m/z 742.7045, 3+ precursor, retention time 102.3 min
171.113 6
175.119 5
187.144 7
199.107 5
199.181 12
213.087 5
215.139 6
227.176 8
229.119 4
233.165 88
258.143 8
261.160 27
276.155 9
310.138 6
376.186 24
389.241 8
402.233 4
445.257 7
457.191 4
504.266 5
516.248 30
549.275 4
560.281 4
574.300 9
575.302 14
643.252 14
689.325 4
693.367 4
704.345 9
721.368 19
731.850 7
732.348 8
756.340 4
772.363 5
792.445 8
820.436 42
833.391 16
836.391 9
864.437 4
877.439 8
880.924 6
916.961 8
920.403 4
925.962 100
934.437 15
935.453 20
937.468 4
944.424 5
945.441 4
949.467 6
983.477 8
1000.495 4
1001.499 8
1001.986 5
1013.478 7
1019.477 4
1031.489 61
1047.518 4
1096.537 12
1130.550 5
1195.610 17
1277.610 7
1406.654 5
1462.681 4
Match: not identified

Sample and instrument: The protease here was trypsin.